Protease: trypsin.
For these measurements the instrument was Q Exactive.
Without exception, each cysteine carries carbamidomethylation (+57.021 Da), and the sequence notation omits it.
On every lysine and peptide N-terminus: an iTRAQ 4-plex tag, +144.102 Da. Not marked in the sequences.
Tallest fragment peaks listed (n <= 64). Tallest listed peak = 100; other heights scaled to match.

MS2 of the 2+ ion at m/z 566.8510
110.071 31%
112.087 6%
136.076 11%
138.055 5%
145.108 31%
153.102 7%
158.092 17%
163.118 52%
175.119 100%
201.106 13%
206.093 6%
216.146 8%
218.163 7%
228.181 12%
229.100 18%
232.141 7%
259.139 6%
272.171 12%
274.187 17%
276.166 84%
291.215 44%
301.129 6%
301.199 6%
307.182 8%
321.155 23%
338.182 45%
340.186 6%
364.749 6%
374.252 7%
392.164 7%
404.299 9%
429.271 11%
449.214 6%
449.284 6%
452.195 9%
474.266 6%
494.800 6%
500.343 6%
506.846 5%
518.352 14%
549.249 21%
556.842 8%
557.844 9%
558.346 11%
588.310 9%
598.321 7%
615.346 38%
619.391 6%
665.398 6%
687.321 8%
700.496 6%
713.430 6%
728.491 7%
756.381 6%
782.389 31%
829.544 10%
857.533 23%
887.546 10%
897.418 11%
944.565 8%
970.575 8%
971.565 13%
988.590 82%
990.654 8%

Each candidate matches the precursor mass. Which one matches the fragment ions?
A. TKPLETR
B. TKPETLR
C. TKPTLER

Answer: A

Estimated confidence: fairly confident
Matched peaks:
y1 175.12
y2 276.17
y5 615.35
y6 887.55
b2 518.35
b4 728.49
b4 2+ 364.75
b5 857.53
b5 2+ 429.27
y1-NH3 158.09
y2-NH3 259.14
y5-NH3 598.32
b2-H2O 500.34
a1 218.16
a4 700.50
a5 829.54
parent-H2O 2+ 557.84
internal PLE 340.19
immonium R-NH3 112.09
tag ion 145.11
parent-H2O 2+ 13C 558.35